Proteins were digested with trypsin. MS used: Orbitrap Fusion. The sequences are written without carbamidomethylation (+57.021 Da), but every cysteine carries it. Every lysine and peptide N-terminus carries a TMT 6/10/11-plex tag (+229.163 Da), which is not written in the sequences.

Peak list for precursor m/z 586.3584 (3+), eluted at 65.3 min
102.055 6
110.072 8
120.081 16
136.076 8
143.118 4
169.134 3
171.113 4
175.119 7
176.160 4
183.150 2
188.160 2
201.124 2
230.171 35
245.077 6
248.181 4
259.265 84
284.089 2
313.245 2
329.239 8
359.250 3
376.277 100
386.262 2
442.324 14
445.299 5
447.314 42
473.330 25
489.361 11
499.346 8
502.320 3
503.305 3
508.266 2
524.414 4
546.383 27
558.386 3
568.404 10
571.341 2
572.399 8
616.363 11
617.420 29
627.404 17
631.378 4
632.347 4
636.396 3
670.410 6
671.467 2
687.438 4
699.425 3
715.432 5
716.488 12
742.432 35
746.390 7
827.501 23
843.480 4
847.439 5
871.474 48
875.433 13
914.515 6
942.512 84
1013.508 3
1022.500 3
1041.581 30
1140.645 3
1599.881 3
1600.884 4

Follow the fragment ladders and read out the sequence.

At charge 3+, a precursor m/z of 586.3584 gives a neutral mass of 1756.053 Da.

The y ladder begins at 19.018 (water plus a proton) and is read from the C-terminus:
y1 376.277: +357.259 = K(+229.16)
y2 447.314: +71.037 = A
y3 546.383: +99.069 = V
y4 617.420: +71.037 = A
y5 716.488: +99.068 = V
Taking the last y ion from MH+ leaves 1040.57 = a gap, not read here

b series from the N-terminal end, starting value H+ (1.007):
b1 329.239: +328.232 = V with the terminal +229.16
b2 442.324: +113.085 = L/I
b3 499.346: +57.022 = G
b4 627.404: +128.058 = Q
b5 742.432: +115.028 = D
b6 871.474: +129.042 = E
b7 942.512: +71.038 = A
b8 1041.581: +99.069 = V
b9 1140.645: +99.064 = V

Assigned peptide VIGQDEAVVAVAK, theoretical mass 1756.050 Da. The ladders do not distinguish L from I.

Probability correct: 99%
Fragment assignments: 376.28 y1 +K, 447.31 y2 +A, 546.38 y3 +V, 617.42 y4 +A, 716.49 y5 +V, 329.24 b1 +V, 442.32 b2 +I, 499.35 b3 +G, 627.40 b4 +Q, 742.43 b5 +D, 871.47 b6 +E, 942.51 b7 +A, 1041.58 b8 +V, 1140.65 b9 +V, 359.25 y1-NH3, 843.48 a6, 914.52 a7, 143.12 int(IG-CO), 171.11 int(IG), 245.08 int(DE), 102.06 immonium E, 230.17 intact tag